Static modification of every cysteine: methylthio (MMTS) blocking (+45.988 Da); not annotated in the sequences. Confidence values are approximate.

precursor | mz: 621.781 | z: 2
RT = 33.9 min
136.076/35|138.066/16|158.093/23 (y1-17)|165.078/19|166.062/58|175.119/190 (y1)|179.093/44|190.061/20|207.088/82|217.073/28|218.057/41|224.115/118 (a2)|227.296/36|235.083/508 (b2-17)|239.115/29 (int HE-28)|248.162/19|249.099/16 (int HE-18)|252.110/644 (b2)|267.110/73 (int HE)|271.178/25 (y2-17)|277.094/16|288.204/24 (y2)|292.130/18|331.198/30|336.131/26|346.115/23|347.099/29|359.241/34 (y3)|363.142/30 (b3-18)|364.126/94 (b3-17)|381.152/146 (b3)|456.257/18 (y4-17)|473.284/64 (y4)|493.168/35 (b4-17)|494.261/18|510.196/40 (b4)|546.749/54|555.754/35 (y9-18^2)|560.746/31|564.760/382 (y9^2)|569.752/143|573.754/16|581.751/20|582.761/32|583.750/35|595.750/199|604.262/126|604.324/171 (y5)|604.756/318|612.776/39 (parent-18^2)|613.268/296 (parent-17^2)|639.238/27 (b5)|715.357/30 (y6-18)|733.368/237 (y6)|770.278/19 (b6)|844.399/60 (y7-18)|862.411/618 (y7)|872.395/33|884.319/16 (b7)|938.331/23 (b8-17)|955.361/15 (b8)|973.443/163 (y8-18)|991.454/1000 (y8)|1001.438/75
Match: NHEEEMNALR
Reliability: high
Other candidates: n/a
Modified residues: none | Formula: C49H79N17O19S | Calculated monoisotopic mass: 1241.5459 Da | Bond coverage: 9 of 9 | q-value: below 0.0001 | Neutral mass: 1241.547 Da | Order taken from the database: none

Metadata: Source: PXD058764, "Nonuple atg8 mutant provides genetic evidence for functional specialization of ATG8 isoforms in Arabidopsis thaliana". The sample was obtained from Arabidopsis thaliana. enzyme=trypsin. Measured on Orbitrap Exploris 480 (HCD).